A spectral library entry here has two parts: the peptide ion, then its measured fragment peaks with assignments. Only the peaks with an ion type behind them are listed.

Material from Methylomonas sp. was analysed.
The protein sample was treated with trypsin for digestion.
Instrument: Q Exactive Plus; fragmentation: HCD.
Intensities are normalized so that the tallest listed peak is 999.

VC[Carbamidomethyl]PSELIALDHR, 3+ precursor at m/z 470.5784
1) picco 102.0554: 58 <immonium E>
2) picco 110.0717: 247 <immonium H>
3) picco 112.0871: 35 <immonium R-NH3>
4) picco 133.0432: 85 <immonium C(cam)>
5) picco 157.1090: 38 <y1-H2O>
6) picco 158.0929: 61 <y1-NH3>
7) picco 175.1191: 505 <y1>
8) picco 232.1125: 95 <a2>
9) picco 260.1068: 176 <b2>
10) picco 294.1680: 54 <y2-H2O>
11) picco 295.1509: 48 <y2-NH3>
12) picco 296.1238: 208 <internal PSE-H2O>
13) picco 312.1783: 999 <y2>
14) picco 314.1349: 279 <internal PSE>
15) picco 330.1640: 82 <internal SEL>
16) picco 366.1791: 33 <internal LDH>
17) picco 427.2166: 280 <internal PSEL>
18) picco 540.2913: 91 <y4>
19) picco 611.3262: 412 <y5>
20) picco 686.3145: 47 <b6>
21) picco 724.4088: 218 <y6>
22) picco 837.4989: 88 <y7>
23) picco 966.5316: 70 <y8>
24) picco 1053.5692: 127 <y9>
Assignment confidence: 0.99

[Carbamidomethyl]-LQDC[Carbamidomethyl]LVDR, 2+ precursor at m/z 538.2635
1) picco 101.0715: 38 <immonium Q>
2) picco 112.0876: 12 <immonium R-NH3>
3) picco 133.0434: 18 <immonium C(cam)>
4) picco 143.1180: 999 <a1>
5) picco 158.0924: 19 <y1-NH3>
6) picco 175.1190: 256 <y1>
7) picco 271.1769: 10 <a2>
8) picco 273.1183: 27 <y2-NH3>
9) picco 276.0642: 33 <internal DC[Carbamidomethyl]>
10) picco 290.1458: 54 <y2>
11) picco 299.1709: 30 <b2>
12) picco 372.1864: 21 <y3-NH3>
13) picco 389.1497: 38 <internal DC[Carbamidomethyl]L>
14) picco 389.2141: 90 <y3>
15) picco 404.1251: 16 <internal QDC[Carbamidomethyl]>
16) picco 414.1988: 11 <b3>
17) picco 444.2059: 26 <y7-H2O 2+>
18) picco 485.2676: 11 <y4-NH3>
19) picco 502.2984: 55 <y4>
20) picco 645.3000: 21 <y5-NH3>
21) picco 662.3283: 201 <y5>
22) picco 760.3332: 18 <y6-NH3>
23) picco 777.3557: 296 <y6>
24) picco 888.3869: 119 <y7-NH3>
25) picco 905.4150: 159 <y7>
Assignment confidence: 0.90